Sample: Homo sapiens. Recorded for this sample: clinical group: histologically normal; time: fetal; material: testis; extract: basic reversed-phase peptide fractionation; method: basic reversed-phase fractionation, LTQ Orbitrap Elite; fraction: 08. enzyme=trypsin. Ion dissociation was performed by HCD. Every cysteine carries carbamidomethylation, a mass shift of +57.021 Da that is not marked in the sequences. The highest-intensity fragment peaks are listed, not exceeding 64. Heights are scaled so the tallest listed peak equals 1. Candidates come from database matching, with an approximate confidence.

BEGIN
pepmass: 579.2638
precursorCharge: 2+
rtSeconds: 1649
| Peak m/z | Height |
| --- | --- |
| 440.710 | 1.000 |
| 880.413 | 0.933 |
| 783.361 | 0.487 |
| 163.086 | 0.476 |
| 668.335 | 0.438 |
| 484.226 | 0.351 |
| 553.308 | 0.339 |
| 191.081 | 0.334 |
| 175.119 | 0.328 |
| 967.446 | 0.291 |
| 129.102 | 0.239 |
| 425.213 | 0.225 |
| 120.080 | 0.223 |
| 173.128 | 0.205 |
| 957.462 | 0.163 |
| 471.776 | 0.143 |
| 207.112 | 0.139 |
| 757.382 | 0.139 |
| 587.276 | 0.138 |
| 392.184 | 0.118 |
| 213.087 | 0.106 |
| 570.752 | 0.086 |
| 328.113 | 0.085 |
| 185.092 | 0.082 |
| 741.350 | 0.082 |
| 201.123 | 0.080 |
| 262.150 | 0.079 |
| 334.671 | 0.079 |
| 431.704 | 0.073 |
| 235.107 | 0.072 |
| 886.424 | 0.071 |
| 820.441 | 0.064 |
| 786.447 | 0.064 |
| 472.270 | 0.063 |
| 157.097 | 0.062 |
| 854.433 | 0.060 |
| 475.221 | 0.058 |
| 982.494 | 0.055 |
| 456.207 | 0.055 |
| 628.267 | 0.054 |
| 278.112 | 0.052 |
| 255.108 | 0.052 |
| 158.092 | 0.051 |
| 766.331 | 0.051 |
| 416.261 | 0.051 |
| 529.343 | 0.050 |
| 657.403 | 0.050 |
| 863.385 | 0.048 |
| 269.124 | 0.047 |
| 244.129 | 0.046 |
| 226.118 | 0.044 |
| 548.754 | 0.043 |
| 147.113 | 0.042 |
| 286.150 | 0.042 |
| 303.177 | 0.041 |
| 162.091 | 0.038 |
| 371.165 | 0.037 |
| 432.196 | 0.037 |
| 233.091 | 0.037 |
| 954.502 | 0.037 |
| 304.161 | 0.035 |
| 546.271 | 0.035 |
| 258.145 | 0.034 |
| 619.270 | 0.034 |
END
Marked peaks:
  175.119 y(1)
  262.150 y(2)
  425.213 y(3)
  553.308 y(4)
  668.335 y(5)
  334.671 y(5)²⁺
  783.361 y(6)
  392.184 y(6)²⁺
  880.413 y(7)
  440.710 y(7)²⁺
  967.446 y(8)
  484.226 y(8)²⁺
  191.081 b(1)
  278.112 b(2)
  158.092 y(1)-NH3
  766.331 y(6)-NH3
  863.385 y(7)-NH3
  431.704 y(7)-H2O²⁺
  432.196 y(7)-NH3²⁺
  475.221 y(8)-H2O²⁺
  163.086 a(1)
  570.752 precursor-NH3²⁺
  157.097 internal SP-CO
  185.092 internal SP
  213.087 internal PD
  244.129 internal DK
  328.113 internal PDD
  456.207 internal PDDK
  619.270 internal PDDKY
  120.080 imm F
Best candidate: (+43.01)-FSPDDKYSR (firm, 99%)
PTMs: carbamylation on the N-terminus; Backbone bonds with an ion: 8 of 8; Protein: H/ACA ribonucleoprotein complex subunit 3 (NOP10, Q9NPE3); Observed mass: 1156.513 Da; Stretches of unproven order: none